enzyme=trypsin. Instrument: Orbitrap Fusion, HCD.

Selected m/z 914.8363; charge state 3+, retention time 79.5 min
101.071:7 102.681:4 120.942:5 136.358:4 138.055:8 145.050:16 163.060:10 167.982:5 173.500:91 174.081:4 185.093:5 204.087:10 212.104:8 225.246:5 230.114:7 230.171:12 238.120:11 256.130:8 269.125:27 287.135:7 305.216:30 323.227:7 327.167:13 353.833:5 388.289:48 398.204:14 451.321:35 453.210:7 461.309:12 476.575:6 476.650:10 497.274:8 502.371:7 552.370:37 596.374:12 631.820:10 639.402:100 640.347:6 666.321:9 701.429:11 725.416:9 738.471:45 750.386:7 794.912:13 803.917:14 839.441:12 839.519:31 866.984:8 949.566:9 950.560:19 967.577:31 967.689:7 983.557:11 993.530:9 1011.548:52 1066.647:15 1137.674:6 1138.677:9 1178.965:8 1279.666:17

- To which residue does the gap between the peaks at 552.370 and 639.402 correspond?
  The spacing of 87.032 matches serine (S), whose residue mass is 87.032.

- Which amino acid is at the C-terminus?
  K (lysine).

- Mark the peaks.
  [(451.32, "y1"), (552.37, "y2"), (639.40, "y3"), (738.47, "y4"), (839.52, "y5"), (967.58, "y6"), (1066.65, "y7"), (1137.67, "y8"), (287.14, "b3"), (1011.55, "b6"), (1279.67, "b9"), (949.57, "y6-H2O"), (950.56, "y6-NH3"), (269.13, "b3-H2O"), (993.53, "b6-H2O"), (497.27, "b6-H2O^2"), (631.82, "b9-NH3^2"), (983.56, "a6"), (185.09, "int. PS"), (212.10, "int. NP"), (230.11, "int. QT"), (238.12, "int. PSA-H2O"), (256.13, "int. PSA"), (327.17, "int. PSAA"), (398.20, "int. PSAAA"), (453.21, "int. PGNPS"), (596.37, "int. YK[TMTpro]"), (701.43, "int. K[TMTpro]PGN"), (725.42, "int. EYK[TMTpro]"), (101.07, "Q immonium"), (305.22, "cleaved tag")]

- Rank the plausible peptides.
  {"TGQEYK[TMTpro]PGNPSAAAVQTVSTK[TMTpro]": "99%"}

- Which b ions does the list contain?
  b3, b6 and b9.

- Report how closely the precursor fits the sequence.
  Since the calculated m/z is 914.8354, the error works out to +0.9 ppm.

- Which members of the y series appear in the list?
  y1, y2, y3, y4, y5, y6, y7 and y8.